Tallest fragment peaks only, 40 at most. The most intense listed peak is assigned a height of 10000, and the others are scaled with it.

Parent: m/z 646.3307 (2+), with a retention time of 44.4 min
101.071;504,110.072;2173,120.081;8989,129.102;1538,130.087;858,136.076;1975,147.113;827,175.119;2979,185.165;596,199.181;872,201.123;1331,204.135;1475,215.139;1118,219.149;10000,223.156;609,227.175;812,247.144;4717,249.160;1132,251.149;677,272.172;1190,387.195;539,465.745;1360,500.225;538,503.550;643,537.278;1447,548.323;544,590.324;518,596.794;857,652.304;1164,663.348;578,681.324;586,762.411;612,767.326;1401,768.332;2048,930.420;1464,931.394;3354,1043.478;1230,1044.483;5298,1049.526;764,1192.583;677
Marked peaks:
y1	147.113
y2	204.135
y7(2+)	465.745
y9	1192.583
y9(2+)	596.794
b2	247.144
y1-18	129.102
y1-17	130.087
a2	219.149
Imm-F	120.081
Imm-Y	136.076
Ranking:
1. VFDYRYPFGK [0.90]
Mods: none
Monoisotopic mass: 1290.6397 Da
Mass error: +5.5 ppm
Matched intensity: 48%
Backbone bonds with an ion: 5 of 9
From protein: Aminopeptidase N (FRAAL1858, Q0RPM3)
Residues: 240-249
Measured neutral mass: 1290.647 Da
Residues the ladder does not order: Y4-F8
Further peaks fit a co-eluting peptide: ELSAEVDYIPR, charge 2, m/z 646.33; its peaks: y1 175.119, y2 272.172, y4 548.323, y5 663.348, y6 762.411, y9 1049.526

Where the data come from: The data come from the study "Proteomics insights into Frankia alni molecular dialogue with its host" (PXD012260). Biological source: Frankia alni ACN14a. Conditions of this sample: strain: ACN14a. enzyme=trypsin. For these measurements the instrument was Q Exactive.